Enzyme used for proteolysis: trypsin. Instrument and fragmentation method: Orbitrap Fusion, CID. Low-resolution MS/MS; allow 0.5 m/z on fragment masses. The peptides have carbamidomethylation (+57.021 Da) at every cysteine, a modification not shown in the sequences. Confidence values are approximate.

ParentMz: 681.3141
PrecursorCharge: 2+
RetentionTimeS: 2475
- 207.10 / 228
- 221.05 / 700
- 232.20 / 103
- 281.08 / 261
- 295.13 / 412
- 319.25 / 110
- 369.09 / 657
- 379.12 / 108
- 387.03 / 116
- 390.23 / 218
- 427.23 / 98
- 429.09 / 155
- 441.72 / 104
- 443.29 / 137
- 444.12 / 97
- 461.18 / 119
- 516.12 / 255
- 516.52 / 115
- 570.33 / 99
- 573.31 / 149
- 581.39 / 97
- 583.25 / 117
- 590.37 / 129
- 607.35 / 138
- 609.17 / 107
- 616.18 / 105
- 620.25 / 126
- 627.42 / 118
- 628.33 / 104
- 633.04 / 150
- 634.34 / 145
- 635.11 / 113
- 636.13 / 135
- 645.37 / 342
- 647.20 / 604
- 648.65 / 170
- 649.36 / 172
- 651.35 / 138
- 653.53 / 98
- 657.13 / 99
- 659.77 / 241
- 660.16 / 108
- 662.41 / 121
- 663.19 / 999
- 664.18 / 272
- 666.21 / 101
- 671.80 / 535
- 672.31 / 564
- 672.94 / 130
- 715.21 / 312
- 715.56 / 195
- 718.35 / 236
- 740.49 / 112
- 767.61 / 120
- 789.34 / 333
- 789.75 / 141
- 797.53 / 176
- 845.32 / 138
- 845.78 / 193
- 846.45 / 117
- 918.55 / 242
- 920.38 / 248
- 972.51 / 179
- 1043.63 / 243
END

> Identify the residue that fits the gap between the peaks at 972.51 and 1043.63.
The gap amounts to 71.12; the matching residue is alanine (A) at residue mass 71.04.

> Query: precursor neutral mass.
In daltons, 1360.614, from (m/z − 1.00728) × 2.

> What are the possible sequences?
SGEAVEAAGEAASGR
Posterior probability: 0.99

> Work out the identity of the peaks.
ion	m/z
y7+	647.20
precursor-H2O++	672.31
y9+	789.34
b8+	715.21
b12+	1043.63
y10+	918.55
y8+	718.35
y4+	390.23
b11+	972.51
b6+	573.31
y5-H2O+	443.29
y6+	590.37
y5+	461.18
y3+	319.25
y2+	232.20

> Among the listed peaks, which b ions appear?
b6, b8, b11 and b12.

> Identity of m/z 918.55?
That peak, m/z 918.55, is y10+: the last 10 residues (EAAGEAASGR), charge 1+.